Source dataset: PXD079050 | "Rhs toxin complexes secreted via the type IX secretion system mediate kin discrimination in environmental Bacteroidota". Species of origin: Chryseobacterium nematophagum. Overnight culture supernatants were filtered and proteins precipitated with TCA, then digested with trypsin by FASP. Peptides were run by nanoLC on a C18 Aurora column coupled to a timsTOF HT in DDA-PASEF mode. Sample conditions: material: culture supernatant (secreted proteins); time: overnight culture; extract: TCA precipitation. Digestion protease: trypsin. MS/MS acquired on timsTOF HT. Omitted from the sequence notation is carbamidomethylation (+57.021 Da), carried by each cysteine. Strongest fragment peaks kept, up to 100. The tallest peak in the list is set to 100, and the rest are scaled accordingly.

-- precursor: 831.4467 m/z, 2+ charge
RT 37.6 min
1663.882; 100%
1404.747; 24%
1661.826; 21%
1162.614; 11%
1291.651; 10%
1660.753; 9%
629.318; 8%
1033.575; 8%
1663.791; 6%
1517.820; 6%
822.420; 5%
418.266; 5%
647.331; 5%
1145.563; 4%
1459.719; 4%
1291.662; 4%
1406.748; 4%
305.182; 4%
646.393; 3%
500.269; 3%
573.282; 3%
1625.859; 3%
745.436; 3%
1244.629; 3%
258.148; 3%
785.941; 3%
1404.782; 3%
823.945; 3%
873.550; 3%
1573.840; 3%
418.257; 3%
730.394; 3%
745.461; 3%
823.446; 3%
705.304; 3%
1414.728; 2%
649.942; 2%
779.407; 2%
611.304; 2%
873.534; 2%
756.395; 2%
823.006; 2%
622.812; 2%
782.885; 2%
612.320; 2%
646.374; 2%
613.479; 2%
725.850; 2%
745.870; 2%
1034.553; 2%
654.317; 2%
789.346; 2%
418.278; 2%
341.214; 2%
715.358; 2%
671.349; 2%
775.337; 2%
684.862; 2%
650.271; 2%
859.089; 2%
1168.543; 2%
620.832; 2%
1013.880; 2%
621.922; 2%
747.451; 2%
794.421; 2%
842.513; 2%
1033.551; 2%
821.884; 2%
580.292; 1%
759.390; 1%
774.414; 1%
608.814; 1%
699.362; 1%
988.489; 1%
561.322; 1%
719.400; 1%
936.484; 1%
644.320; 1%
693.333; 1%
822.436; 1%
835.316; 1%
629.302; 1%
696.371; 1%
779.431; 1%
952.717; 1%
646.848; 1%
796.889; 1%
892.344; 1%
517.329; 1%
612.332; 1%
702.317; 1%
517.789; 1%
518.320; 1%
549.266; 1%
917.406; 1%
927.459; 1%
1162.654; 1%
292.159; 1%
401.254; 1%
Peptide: SGILEECKVEVLGTK
Probability: 99%
Mods: only the fixed ones | Chemical formula: C71H124N18O25S | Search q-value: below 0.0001 | Species: Chryseobacterium nematophagum | Measured neutral mass: 1660.879 Da | Stretches of unproven order: S1-G2, T14-K15
Fragment ions:
1404.747 y12
1162.614 y10
1291.651 y11
629.318 b6
1033.575 y9
1517.820 y13
418.266 y4
1145.563 b10
305.182 y3
500.269 b5
573.282 b10^2
745.436 y7
1244.629 b11
258.148 b3
1414.728 b13
779.407 y14-17^2
611.304 b6-18
873.534 y8
622.812 b11^2
646.374 y6
789.346 b7
699.362 b13-17^2
822.436 parent-18^2
517.329 y5